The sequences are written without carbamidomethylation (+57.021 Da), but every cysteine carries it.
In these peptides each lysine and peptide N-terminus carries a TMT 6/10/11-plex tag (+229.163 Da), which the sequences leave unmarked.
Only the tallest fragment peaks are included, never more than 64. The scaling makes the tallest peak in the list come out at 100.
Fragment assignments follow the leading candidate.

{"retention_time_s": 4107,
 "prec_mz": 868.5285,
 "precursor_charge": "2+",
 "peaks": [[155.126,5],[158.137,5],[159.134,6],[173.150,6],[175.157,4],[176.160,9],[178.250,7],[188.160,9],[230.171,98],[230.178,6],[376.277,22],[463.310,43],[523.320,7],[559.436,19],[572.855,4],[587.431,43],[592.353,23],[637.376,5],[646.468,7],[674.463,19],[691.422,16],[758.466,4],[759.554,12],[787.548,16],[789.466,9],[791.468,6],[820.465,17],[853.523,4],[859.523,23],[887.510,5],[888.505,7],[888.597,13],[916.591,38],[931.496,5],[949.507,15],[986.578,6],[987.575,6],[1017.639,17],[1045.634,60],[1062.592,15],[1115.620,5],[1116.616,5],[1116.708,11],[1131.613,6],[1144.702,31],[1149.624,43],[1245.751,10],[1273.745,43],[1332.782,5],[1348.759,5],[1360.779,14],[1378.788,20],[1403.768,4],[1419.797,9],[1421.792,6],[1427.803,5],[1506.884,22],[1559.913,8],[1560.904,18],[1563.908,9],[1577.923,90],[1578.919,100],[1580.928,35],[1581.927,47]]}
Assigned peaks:
y1+: 376.277
y2+: 463.310
y3+: 592.353
y4+: 691.422
y5+: 820.465
y6+: 949.507
y7+: 1062.592
y8+: 1149.624
b1+: 587.431
b2+: 674.463
b3+: 787.548
b4+: 916.591
b5+: 1045.634
b5++: 523.320
b6+: 1144.702
b6++: 572.855
b7+: 1273.745
b7++: 637.376
b8+: 1360.779
y6-H2O+: 931.496
y8-H2O+: 1131.613
a1+: 559.436
a2+: 646.468
a3+: 759.554
a4+: 888.597
a5+: 1017.639
a6+: 1116.708
a7+: 1245.751
a8+: 1332.782
p-H2O++: 859.523
cleaved tag: 230.171
What it could be: {"KSLEEVESK": "firm, 99%"}
Mods: only the fixed ones
Formula: C68[13C]12H137N14[15N]3O24
Calculated mass: 1735.0336 Da
Share of listed intensity explained: 59%
Backbone bonds with an ion: 8 of 8
Species: Desulfitobacterium hafniense
Neutral mass: 1735.042 Da
Order taken from the database: none

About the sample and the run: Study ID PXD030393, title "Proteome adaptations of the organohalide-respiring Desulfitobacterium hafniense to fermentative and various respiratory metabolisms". The specimen is from Desulfitobacterium hafniense DCB-2. The digesting enzyme was trypsin. Spectra were acquired by HCD fragmentation; the instrument was Orbitrap Fusion Lumos.